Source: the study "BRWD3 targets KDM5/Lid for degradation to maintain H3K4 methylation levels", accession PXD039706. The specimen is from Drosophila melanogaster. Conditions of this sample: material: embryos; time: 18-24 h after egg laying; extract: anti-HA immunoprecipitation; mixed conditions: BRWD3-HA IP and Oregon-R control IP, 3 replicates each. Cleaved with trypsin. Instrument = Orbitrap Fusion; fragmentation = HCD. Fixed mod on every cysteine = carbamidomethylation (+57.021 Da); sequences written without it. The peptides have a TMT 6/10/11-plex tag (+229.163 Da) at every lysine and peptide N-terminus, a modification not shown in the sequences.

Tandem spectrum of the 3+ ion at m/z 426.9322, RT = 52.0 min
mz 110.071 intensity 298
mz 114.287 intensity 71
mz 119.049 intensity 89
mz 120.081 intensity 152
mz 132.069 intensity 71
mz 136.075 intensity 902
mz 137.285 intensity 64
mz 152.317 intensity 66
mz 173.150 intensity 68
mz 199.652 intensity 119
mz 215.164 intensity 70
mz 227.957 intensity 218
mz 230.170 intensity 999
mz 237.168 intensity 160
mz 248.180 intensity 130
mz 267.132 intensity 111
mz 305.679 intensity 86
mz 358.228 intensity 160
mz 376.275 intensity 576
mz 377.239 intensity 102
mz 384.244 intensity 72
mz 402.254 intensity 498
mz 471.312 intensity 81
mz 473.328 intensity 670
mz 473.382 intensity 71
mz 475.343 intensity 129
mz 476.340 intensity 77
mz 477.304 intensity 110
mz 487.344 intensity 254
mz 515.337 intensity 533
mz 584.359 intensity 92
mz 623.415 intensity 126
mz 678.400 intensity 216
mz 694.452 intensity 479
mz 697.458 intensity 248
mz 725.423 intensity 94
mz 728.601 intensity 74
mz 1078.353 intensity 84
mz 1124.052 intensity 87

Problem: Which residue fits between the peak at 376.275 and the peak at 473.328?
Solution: Spacing 97.053 -> proline (P), residue mass 97.053.

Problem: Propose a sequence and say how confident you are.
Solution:
* ATLYQPK | 95%

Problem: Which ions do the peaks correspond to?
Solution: y1 (376.275); y2 (473.328); y2^2+ (237.168); b2 (402.254); b3 (515.337); b4 (678.400); y3-NH3 (584.359); b2-H2O (384.244); a3 (487.344); immonium Y (136.075); cleaved tag (230.170)

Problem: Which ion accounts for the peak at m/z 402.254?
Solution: mz=402.254; ion=b2; description=the first 2 residues (AT), charge 1+

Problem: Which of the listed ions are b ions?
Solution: b2, b3 and b4.

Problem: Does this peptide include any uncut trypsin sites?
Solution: Missed cleavages: none.

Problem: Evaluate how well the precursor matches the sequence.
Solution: Theoretical m/z = 426.9322, thus error = -0.1 ppm.